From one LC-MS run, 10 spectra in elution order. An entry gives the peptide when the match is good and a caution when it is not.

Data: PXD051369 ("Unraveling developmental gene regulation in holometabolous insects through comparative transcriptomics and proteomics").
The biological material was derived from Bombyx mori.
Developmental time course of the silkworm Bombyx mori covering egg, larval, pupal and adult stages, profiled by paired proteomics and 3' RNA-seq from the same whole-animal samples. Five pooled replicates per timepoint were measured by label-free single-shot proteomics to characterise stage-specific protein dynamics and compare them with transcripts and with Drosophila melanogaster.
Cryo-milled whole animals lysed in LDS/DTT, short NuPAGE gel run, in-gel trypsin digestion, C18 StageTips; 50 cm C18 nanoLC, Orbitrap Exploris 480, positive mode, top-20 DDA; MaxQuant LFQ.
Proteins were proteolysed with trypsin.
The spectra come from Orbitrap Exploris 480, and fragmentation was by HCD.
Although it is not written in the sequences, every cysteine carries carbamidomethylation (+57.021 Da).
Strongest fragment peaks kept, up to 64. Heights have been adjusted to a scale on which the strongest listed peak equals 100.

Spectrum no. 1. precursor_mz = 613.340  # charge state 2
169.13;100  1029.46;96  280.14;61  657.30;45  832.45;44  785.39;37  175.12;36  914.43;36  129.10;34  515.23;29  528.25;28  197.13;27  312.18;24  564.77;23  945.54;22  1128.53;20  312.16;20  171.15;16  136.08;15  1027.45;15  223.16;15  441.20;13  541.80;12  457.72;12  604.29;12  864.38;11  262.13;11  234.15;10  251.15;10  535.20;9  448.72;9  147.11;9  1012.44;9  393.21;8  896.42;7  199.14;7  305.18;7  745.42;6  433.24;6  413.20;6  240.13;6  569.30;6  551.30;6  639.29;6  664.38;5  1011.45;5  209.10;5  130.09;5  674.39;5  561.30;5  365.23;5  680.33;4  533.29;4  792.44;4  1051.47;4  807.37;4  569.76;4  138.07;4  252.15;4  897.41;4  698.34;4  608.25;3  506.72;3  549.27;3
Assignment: AAHISALQQASK isolated at M+1
P(correct): 99%
Lower-ranked matches: none found
Theoretical neutral mass: 1223.6622 Da | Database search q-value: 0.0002 | Protein: Pupal cuticle protein (PCP, P42852) | Protein positions: 48-59 | Observed mass: 1224.665 Da (M+1 peak) | Stretches of unproven order: none
Fragment assignments:
129.10  y1-H2O
130.09  y1-NH3
147.11  y1
234.15  y2
252.15  a3
262.13  b3-H2O
280.14  b3
305.18  y3
433.24  y4
533.29  b6-H2O
541.80  y10++
551.30  b6
561.30  y5
664.38  b7
674.39  y6
745.42  y7
792.44  b8
832.45  y8
945.54  y9

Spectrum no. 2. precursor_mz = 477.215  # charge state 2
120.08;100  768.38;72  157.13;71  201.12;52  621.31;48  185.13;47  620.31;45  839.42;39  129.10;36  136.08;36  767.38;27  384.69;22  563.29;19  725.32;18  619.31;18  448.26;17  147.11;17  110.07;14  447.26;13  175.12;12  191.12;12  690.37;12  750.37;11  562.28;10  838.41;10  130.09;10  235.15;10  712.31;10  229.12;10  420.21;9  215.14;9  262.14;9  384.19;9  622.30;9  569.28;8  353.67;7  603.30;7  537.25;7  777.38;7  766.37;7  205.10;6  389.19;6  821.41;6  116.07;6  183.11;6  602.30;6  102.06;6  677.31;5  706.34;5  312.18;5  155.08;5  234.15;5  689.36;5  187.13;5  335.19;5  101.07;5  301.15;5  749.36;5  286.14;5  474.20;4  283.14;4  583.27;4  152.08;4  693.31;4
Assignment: DLGMSN[Deamidated]TSK
P(correct): 90%
Lower-ranked matches: none found
Theoretical neutral mass: 952.4172 Da | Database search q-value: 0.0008 | Observed mass: 952.415 Da | Stretches of unproven order: D1-L2, S5-N6
Fragment assignments:
129.10  y1-H2O
130.09  y1-NH3
147.11  y1
201.12  a2
229.12  b2
234.15  y2
286.14  b3
335.19  y3
537.25  y5
725.32  y7

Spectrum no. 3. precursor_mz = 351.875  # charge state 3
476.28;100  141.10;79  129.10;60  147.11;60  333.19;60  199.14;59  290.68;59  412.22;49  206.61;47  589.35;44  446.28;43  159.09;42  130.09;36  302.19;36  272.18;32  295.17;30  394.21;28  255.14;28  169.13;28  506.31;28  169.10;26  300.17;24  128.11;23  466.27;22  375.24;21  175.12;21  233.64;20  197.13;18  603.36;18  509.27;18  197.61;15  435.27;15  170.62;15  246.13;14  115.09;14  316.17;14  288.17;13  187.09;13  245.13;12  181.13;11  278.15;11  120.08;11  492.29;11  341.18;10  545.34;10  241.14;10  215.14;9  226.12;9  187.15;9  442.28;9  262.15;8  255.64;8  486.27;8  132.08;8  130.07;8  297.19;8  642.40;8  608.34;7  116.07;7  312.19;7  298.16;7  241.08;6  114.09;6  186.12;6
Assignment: [Delta:H(2)C(2)]-AAKDPVLWK
P(correct): 75%
Lower-ranked matches: none found
Observed mass: 1052.603 Da
Fragment assignments:
129.10  y1-H2O
130.09  y1-NH3
141.10  a2
147.11  y1
159.09  imm W
169.10  b2
197.61  b4-H2O++
206.61  b4++
246.13  b5-H2O++
255.14  b5++
297.19  b3
316.17  y2-NH3
333.19  y2
341.18  internal KDP
394.21  b4-H2O
412.22  b4
446.28  y3
509.27  b5
545.34  y4
608.34  b6
642.40  y5

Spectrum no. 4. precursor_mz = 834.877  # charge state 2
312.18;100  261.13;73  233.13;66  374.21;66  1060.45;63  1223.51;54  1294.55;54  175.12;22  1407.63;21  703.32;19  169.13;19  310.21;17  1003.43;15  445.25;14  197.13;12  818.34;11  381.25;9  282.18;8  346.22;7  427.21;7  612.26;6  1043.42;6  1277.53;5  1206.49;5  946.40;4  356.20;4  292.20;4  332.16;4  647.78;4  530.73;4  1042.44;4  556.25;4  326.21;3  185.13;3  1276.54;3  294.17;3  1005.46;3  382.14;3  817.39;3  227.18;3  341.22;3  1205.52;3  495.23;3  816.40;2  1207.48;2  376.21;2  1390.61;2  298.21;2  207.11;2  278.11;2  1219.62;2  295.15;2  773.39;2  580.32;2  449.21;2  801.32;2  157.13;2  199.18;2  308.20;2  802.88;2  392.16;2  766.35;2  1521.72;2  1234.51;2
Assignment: M[Oxidation]LLAYGGQDFEDHR isolated at M+1
P(correct): 99%
Lower-ranked matches: none found
Theoretical neutral mass: 1666.7410 Da | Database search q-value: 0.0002 | Protein: glutathione transferase (692631, Q7Z1E3) | Protein positions: 20-33 | Observed mass: 1667.739 Da (M+1 peak) | Stretches of unproven order: M1-L2
Fragment assignments:
157.13  internal LA-CO
175.12  y1
185.13  internal LA
197.13  b2-CH4SO
199.18  internal LL-CO
227.18  internal LL
233.13  a2
261.13  b2
278.11  internal YGG
294.17  y2-H2O
298.21  internal LLA
310.21  b3-CH4SO
312.18  y2
346.22  a3
356.20  b3-H2O
374.21  b3
381.25  b4-CH4SO
427.21  y3
445.25  b4
530.73  y9++
556.25  y4
612.26  y10++
647.78  y11++
703.32  y5
801.32  y6-NH3
818.34  y6
946.40  y7
1003.43  y8
1042.44  y9-H2O
1043.42  y9-NH3
1060.45  y9
1206.49  y10-NH3
1223.51  y10
1276.54  y11-H2O
1277.53  y11-H2O 13C
1294.55  y11
1390.61  y12-NH3
1407.63  y12

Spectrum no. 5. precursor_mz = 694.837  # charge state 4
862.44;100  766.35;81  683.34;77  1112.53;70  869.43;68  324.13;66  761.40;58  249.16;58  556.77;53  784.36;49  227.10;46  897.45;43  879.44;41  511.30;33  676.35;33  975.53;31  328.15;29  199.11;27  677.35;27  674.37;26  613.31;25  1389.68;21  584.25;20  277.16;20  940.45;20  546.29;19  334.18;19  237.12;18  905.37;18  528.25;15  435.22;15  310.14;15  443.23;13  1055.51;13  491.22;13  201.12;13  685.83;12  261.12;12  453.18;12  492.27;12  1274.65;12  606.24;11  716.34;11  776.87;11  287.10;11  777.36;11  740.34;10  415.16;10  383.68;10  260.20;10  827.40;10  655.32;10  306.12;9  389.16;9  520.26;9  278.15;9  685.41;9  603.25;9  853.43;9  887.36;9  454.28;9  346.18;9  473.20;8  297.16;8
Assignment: DAHPYVTLPETYN[Deamidated]GNQLTSYGGHIK
P(correct): 90%
Lower-ranked matches: none found
Theoretical neutral mass: 2775.3140 Da | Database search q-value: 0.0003 | Observed mass: 2775.319 Da | Stretches of unproven order: D1-H3, P4-Y5, V6-T7, P9-E10, G14-Q16, G22-H23, I24-K25
Fragment assignments:
199.11  internal PE-CO
201.12  internal VT
227.10  internal PE
260.20  y2
261.12  internal PY
287.10  internal N[Deamidated]GN
306.12  b3-H2O
310.14  internal PET-H2O
324.13  b3
328.15  internal PET
383.68  b7-H2O++
415.16  internal N[Deamidated]GNQ
454.28  y4
491.22  internal PETY
511.30  y5
584.25  b5
606.24  internal PETYN[Deamidated]
674.37  y6
761.40  y7
766.35  b7-H2O
776.87  y14++
784.36  b7
827.40  y15++
862.44  y8
879.44  b8-H2O
897.45  b8
940.45  y17++
975.53  y9
1274.65  y12
1389.68  y13

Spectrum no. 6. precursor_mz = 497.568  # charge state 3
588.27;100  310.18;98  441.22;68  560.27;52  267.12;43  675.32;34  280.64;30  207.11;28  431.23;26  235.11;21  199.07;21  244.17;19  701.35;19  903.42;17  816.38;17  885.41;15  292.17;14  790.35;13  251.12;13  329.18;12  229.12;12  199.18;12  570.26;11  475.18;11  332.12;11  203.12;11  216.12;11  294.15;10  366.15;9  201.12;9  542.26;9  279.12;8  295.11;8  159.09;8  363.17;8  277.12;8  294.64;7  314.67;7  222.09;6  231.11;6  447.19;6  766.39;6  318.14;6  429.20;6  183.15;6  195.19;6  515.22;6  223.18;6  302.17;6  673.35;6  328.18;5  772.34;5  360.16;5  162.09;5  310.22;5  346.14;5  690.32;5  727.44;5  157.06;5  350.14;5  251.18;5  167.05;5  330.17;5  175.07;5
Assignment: LDMVELDSFMYK
P(correct): 75%
Lower-ranked matches: none found
Observed mass: 1489.682 Da
Fragment assignments:
201.12  a2
207.11  internal SF-CO
229.12  b2
235.11  internal SF
251.12  internal FM-CO
267.12  internal MY-CO
279.12  internal FM
292.17  y2-H2O
295.11  internal MY
310.18  y2
332.12  internal DSF-H2O
350.14  internal DSF
360.16  b3
366.15  internal SFM
441.22  y3
560.27  a5
570.26  b5-H2O
588.27  b5
675.32  y5
701.35  b6
772.34  y6-H2O
790.35  y6
816.38  b7
885.41  b8-H2O
903.42  b8

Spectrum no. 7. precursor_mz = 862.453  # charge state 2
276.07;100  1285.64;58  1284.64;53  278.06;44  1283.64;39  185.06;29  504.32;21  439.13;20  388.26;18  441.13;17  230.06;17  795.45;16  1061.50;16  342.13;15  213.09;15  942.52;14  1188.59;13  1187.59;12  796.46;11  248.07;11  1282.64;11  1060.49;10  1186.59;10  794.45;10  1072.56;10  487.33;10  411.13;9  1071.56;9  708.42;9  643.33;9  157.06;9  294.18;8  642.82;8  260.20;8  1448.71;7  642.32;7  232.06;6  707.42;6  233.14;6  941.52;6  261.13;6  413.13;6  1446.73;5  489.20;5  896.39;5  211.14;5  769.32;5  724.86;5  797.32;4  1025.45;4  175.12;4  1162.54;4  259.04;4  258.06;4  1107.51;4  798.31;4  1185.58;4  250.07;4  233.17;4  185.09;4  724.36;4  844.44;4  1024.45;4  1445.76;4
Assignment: unknown
Observed mass: 1722.891 Da

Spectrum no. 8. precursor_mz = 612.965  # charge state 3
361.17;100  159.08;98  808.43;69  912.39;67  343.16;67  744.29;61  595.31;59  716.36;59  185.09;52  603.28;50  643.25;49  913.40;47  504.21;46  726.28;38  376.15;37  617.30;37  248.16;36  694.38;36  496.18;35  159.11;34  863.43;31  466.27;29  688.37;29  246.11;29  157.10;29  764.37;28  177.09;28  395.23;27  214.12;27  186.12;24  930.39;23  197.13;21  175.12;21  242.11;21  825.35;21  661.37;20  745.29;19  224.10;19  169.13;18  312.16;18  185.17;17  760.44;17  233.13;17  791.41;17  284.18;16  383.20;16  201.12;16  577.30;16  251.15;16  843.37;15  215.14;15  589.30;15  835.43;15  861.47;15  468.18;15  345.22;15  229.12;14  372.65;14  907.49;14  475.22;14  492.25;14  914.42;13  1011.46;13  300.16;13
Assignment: [Acetyl]-DSNHFTVSVNVEAFTK
P(correct): 60%
Lower-ranked matches: none found
Observed mass: 1835.873 Da
Fragment assignments:
248.16  y2
300.16  internal VEA
343.16  internal NVE
372.65  b6++
395.23  y3
466.27  y4
468.18  a4
496.18  b4
577.30  y5-H2O
589.30  y11-NH3++
595.31  y5
643.25  b5
694.38  y6
726.28  b6-H2O
744.29  b6
791.41  y7-NH3
808.43  y7
825.35  b7-H2O
843.37  b7
907.49  y8
912.39  b8-H2O
930.39  b8
1011.46  b9-H2O

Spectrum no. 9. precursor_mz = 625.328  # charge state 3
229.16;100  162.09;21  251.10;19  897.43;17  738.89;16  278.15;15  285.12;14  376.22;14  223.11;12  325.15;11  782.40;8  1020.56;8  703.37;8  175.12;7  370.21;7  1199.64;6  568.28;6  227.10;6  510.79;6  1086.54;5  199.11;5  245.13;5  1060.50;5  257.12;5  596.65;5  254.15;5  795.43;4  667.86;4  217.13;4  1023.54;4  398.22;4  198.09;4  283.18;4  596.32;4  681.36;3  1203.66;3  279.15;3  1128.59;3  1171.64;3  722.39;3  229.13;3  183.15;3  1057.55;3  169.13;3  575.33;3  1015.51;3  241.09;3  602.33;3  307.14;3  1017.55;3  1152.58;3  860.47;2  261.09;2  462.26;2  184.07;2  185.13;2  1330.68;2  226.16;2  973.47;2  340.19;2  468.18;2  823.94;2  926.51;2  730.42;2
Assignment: SGT[Dehydrated]GIAAMSVMRPELIMK
P(correct): 55%
Lower-ranked matches: S[Dehydrated]GTGIAAMSVMRPELIMK, probability 30%
The peaks do not settle the modification site.
Protein: V-type proton ATPase proteolipid subunit (VATPc, Q1HQ99) | Protein positions: 35-52 | Observed mass: 1872.962 Da
Fragment assignments for the leading candidate:
257.12  a4
278.15  y2
285.12  b4
596.32  y17+++
596.65  y17+++ 13C
602.33  y10++
667.86  y11++
703.37  y12++
730.42  y6
738.89  y13++
795.43  y14++
823.94  y15++
1017.55  y8
1203.66  y10

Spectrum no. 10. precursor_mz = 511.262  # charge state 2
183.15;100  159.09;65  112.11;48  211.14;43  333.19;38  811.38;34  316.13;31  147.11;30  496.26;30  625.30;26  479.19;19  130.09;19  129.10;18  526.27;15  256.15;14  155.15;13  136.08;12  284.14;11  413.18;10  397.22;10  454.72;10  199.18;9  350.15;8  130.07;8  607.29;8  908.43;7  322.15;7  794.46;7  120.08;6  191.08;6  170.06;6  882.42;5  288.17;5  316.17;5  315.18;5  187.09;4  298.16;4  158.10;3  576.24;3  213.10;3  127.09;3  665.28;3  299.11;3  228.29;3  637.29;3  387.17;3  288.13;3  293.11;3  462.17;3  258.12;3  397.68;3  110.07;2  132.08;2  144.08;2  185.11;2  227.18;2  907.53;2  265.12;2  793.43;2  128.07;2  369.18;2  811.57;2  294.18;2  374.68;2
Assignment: [Delta:H(2)C(2)]-LAWEYWK
P(correct): 85%
Lower-ranked matches: none found
Theoretical neutral mass: 1020.5069 Da | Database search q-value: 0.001 | Protein: Cathepsin B (Q9BLI9) | Protein positions: 159-165 | Observed mass: 1020.509 Da | Stretches of unproven order: none
Fragment assignments:
112.11  a1
129.10  y1-H2O
130.09  y1-NH3
136.08  imm Y
147.11  y1
159.09  imm W
183.15  a2
211.14  b2
258.12  internal AW
265.12  internal EY-CO
288.13  internal WE-CO
293.11  internal EY
315.18  y2-H2O
316.13  internal WE
316.17  y2-NH3
322.15  internal YW-CO
333.19  y2
350.15  internal YW
397.22  b3
397.68  y5-NH3++
479.19  internal WEY
496.26  y3
526.27  b4
607.29  y4-H2O
625.30  y4
811.38  y5
882.42  y6